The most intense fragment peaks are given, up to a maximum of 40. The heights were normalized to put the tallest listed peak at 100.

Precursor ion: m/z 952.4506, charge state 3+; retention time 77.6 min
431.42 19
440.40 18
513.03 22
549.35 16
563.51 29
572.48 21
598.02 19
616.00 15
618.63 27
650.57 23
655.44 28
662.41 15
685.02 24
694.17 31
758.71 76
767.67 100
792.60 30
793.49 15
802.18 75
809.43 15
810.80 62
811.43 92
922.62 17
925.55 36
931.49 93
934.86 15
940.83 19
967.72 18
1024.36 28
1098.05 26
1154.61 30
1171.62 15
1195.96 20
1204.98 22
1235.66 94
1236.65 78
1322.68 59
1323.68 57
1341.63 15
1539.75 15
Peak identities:
b13 2+ 767.67
y10 1235.66
y10 isotope 1236.65
b14-H2O 2+ 802.18
b14 2+ 810.80
y11 1322.68
y11 isotope 1323.68
b12-H2O 2+ 694.17
b6 792.60
b5 655.44
y10 2+ 618.63
b21 2+ or y22-H2O 2+ 1204.98
b9 2+ 572.48
b7-H2O 2+ or y3-NH3 431.42
b7 2+ 440.40
b17 2+ 967.72
y7 922.62
y4 549.35
y5 662.41
y6 809.43
b10 2+ 616.00
b6 isotope 793.49
Peptide call: (+229.16)-EAGPAHSYTSSSESPSELM(+15.99)LTLC(+57.02)R (confidence 0.99)
Modified residues: a TMT 6/10/11-plex tag on the N-terminus, oxidation on M19 and carbamidomethylation on C23
Chemical formula: C116[13C]4H192N31[15N]O44S2
Monoisotopic mass: 2854.3316 Da
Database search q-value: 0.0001
Protein match: E1A-binding protein p400 (EP400, Q96L91)
Position in protein: 1796-1819
Organism: Homo sapiens
Measured neutral mass: 2854.330 Da

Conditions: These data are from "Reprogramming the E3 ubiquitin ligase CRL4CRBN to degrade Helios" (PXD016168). Organism(s): Homo sapiens. Sample details: run type: fraction series; strain: Jurkat; material: cells; health: T-cell acute lymphoblastic leukemia cell line; time: 4 hours; tmt channels: vehicle (DMSO) x3, ALV1 1 µM, ALV2 1 µM; fraction: 11. Protein digestion was performed with trypsin. The fragmentation method was CID, and the measurements were made on Orbitrap Fusion Lumos. MS2 resolution: low (0.5 m/z tolerance).